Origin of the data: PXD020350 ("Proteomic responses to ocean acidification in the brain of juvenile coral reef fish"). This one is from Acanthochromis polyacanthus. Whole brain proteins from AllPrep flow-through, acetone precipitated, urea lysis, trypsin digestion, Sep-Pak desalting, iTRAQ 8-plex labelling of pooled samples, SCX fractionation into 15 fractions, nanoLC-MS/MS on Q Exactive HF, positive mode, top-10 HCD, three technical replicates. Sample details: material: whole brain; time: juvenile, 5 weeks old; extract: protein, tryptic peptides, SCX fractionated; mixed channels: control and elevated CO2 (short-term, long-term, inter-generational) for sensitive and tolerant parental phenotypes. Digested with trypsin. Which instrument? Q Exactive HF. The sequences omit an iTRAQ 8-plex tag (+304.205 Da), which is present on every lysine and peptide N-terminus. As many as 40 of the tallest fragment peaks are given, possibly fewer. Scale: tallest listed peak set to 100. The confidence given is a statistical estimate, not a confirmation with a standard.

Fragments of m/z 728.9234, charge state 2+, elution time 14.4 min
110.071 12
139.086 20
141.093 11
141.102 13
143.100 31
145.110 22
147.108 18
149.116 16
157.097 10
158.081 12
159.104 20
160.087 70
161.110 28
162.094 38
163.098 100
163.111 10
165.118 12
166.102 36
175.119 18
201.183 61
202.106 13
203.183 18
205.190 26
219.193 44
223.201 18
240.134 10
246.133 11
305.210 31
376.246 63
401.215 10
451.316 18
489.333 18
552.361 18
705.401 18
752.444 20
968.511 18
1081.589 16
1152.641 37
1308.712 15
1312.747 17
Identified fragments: 376.246 is b1 | 305.210 is intact tag | 752.444 is y4 | 705.401 is b4 | 451.316 is y1 | 552.361 is y2 | 489.333 is b2 | 968.511 is y6 | 1081.589 is y7
Call: ALTDAETK (0.99)
Mods: only the fixed ones
Calculated mass: 1455.8394 Da
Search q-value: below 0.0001
Neutral mass: 1455.832 Da
Residues the ladder does not order: T3-D4, A5-E6